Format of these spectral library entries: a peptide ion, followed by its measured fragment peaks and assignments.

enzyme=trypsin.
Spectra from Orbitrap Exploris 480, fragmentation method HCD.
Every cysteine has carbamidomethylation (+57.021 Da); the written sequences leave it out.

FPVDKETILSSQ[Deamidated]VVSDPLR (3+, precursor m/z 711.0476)
120.081	989	imm(F)
129.102	545	?
130.086	171	?
136.076	819	?
143.118	257	?
147.113	412	?
159.075	191	?
167.082	389	?
169.134	152	?
171.114	146	?
175.119	377	y1
183.113	181	?
185.165	270	?
187.071	261	?
191.118	163	?
197.129	174	?
199.180	201	?
200.139	810	?
201.122	358	?
213.160	202	?
215.139	191	?
219.112	178	?
228.134	681	?
228.971	158	?
245.128	170	b2
246.128	310	?
274.122	157	?
302.098	523	?
310.176	231	?
327.203	308	?
328.198	147	?
345.157	208	?
384.151	250	?
385.256	999	y3
395.189	167	?
402.160	189	?
524.232	174	?
547.213	162	?
582.287	170	?
587.314	566	b5
676.367	147	?
686.382	871	y6
693.318	610	?
766.426	224	?
780.426	268	?
785.452	560	y7
805.419	207	?
880.462	222	?
881.455	347	?
904.488	356	?
905.492	371	?
914.494	175	y8
930.485	188	b8
961.451	201	?
962.456	227	?
979.522	221	?
980.525	381	?
1001.530	176	y9
1003.558	226	?
1004.564	352	?
1088.563	251	y10
1093.609	468	?
1123.556	278	?
1192.677	401	?
Certainty: confident, 99%

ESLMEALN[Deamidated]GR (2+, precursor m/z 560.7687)
120.081	311	?
129.102	581	?
130.086	160	?
136.076	347	?
143.082	125	?
143.118	134	?
147.113	405	?
157.134	501	?
158.092	99	y1-NH3
161.092	128	?
169.133	111	?
171.076	218	?
171.113	254	?
173.129	466	?
175.119	445	y1
183.149	109	?
185.129	636	?
185.165	916	?
189.087	209	a2
199.072	261	b2-H2O
199.107	218	?
199.180	225	?
201.088	130	?
201.123	309	?
212.103	136	?
213.160	512	?
215.138	150	?
217.082	187	b2
217.136	116	?
227.176	114	?
232.140	833	y2
244.165	249	?
249.159	96	?
260.197	157	?
261.091	122	?
284.125	115	?
284.196	181	?
302.135	243	?
312.156	279	b3-H2O
347.167	391	y3
361.245	202	?
367.195	96	?
403.706	426	?
460.252	217	y4
529.260	124	?
531.289	455	y5
543.322	110	?
580.315	248	?
642.318	102	y6-H2O
660.331	649	y6
693.299	211	?
694.301	351	?
709.354	277	?
728.366	101	?
791.372	551	y7
803.445	116	?
805.413	153	?
806.405	999	?
863.427	155	?
904.450	167	y8
907.452	457	?
921.428	237	?
932.500	99	?
1006.523	255	?
Certainty: confident, 99%

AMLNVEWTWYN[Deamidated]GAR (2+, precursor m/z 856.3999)
120.081	686	?
127.087	331	?
129.102	215	?
136.076	185	imm(Y)
147.113	70	?
159.092	82	imm(W)
175.090	488	a2
175.119	202	y1
186.124	155	int(NV-CO)
200.140	50	int(LN-CO)
203.085	516	b2
214.118	121	int(NV)
228.134	320	int(LN)
228.971	127	?
229.099	216	?
234.145	156	?
245.133	48	int(ML)
257.133	56	?
267.149	492	?
277.119	97	?
285.157	49	?
295.144	213	?
303.177	999	y3
316.170	147	b3
327.204	115	int(LNV)
342.184	171	?
343.164	61	int(NVE)
349.176	57	?
359.174	100	int(MLN)
385.190	50	?
400.193	60	y4-H2O
401.176	77	y4-NH3
406.164	59	?
418.204	421	y4
424.186	80	?
430.212	140	b4
436.203	207	?
484.259	83	?
501.283	48	a5
529.283	98	b5
535.269	51	?
564.247	49	?
581.267	243	y5
582.279	63	?
592.295	402	?
632.307	87	?
705.379	284	?
767.347	316	y6
804.446	256	?
868.395	460	y7
917.532	192	?
988.566	67	?
1045.587	153	?
1054.473	775	y8
1159.639	93	?
1165.508	120	y9-H2O
1183.516	874	y9
1271.663	163	?
1282.584	302	y10
1288.665	72	?
1379.609	60	y11-NH3
1396.630	289	y11
1417.725	60	?
1509.705	84	y12
Certainty: confident, 99%

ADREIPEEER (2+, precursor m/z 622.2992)
129.102	93	?
130.086	54	?
143.118	107	?
147.113	78	?
158.092	101	y1-NH3
175.119	603	y1
185.164	48	?
186.124	158	?
187.071	63	b2
214.118	42	?
216.097	35	?
218.150	72	?
227.103	70	int(PE)
228.979	112	?
255.108	62	?
269.126	91	?
287.135	50	y2-NH3
303.214	125	?
304.162	635	y2
326.147	92	b3-NH3
343.172	113	b3
356.145	35	int(PEE)
398.164	38	?
427.190	40	?
433.206	159	y3
444.219	41	a4
455.189	211	b4-NH3
472.216	112	b4
476.224	63	?
485.190	35	int(PEEE)
494.235	356	?
507.252	50	?
517.292	44	?
520.752	98	y8-NH3^2+
529.267	999	y8^2+
557.304	89	a5
568.271	61	b5-NH3
570.296	36	?
582.786	100	?
585.298	262	b5
586.785	43	y9^2+
590.827	117	?
604.325	80	?
605.296	77	?
613.293	97	precursor-H2O^2+
624.255	40	?
642.268	84	y5-NH3
659.297	677	y5
754.373	57	y6-H2O
772.382	180	y6
783.396	79	a7
811.396	266	b7
883.412	67	y7-H2O
901.428	245	y7
902.442	112	?
912.444	156	a8
927.439	41	?
929.463	40	?
940.437	452	b8
1013.491	59	?
1030.522	127	?
1041.485	145	a9
1069.479	205	b9
1087.477	79	?
Certainty: confident, 99%

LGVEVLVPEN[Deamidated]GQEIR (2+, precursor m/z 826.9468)
128.402	12	?
129.102	41	int(GV-CO)
136.076	18	?
143.118	11	a2
157.097	32	int(GV)
171.113	30	b2
175.119	43	y1
185.165	14	int(VL-CO)
201.123	24	int(VE-CO)
213.159	40	int(VL)
225.159	25	?
228.970	26	?
229.118	61	int(VE)
270.181	69	b3
286.139	67	int(GVE)
288.203	48	y2
312.229	16	int(VLV)
324.189	19	int(EVL-H2O)
328.187	29	int(VEV)
336.189	13	?
341.254	12	?
342.202	50	int(EVL)
357.213	11	?
369.251	23	?
371.230	30	a4
381.213	34	b4-H2O
383.266	20	?
385.207	82	int(GVEV)
396.249	18	?
399.223	150	b4
423.259	12	?
441.271	21	int(VEVL)
453.270	52	?
467.288	21	?
470.297	71	a5
472.229	19	y8^2+
480.283	21	b5-H2O
482.337	21	?
494.298	24	?
498.292	166	b5
512.308	73	?
552.339	28	?
566.355	43	?
569.363	16	?
583.382	62	a6
593.365	21	b6-H2O
597.360	56	?
602.325	259	y5
611.375	126	b6
682.450	13	a7
699.338	21	y6-H2O
700.330	18	y6-NH3
710.450	19	b7
717.352	203	y6
794.422	22	?
846.397	19	y7
907.430	11	?
925.437	27	y8-H2O
926.419	34	y8-NH3
943.447	999	y8
1042.514	273	y9
1155.599	261	y10
1254.669	73	y11
1383.712	38	y12
Certainty: confident, 98%

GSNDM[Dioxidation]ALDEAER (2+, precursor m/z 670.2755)
127.050	64	b2-H2O
129.103	37	?
136.043	56	?
145.061	114	b2
147.114	46	?
158.093	32	y1-NH3
175.119	303	y1
184.073	60	int(SN-H2O)
202.082	90	int(SN)
228.979	91	?
230.078	147	int(ND)
235.075	39	int(M[Dioxidation]A)
241.094	50	b3-H2O
242.077	30	b3-NH3
258.145	37	?
259.105	36	b3
279.065	98	int(DM[Dioxidation])
304.160	92	y2
317.109	45	int(SND)
339.094	45	?
350.101	70	int(DM[Dioxidation]A)
356.120	45	b4-H2O
357.105	50	b4-NH3
358.172	42	y3-NH3
359.055	31	?
374.131	85	b4
375.198	263	y3
376.081	105	?
393.107	121	int(NDM[Dioxidation])
412.146	96	?
445.102	37	?
447.119	47	?
463.113	67	?
464.143	43	int(NDM[Dioxidation]A)
484.115	35	?
486.231	59	y4-H2O
502.123	98	?
503.286	51	?
504.241	441	y4
516.140	32	?
519.148	40	b5-H2O
520.132	82	b5-NH3
545.165	52	?
563.172	62	?
573.163	64	?
590.190	38	b6-H2O
591.173	58	b6-NH3
601.259	51	y5-H2O
602.240	36	y5-NH3
619.268	999	y5
676.265	32	?
732.353	854	y6
742.340	31	?
803.389	886	y7
836.428	68	?
966.419	532	y8
992.521	35	?
1081.446	557	y9
1091.424	92	?
1092.442	44	?
1178.452	122	y10-NH3
1179.481	39	?
1192.603	30	?
1195.483	79	y10
Certainty: fairly confident, 90%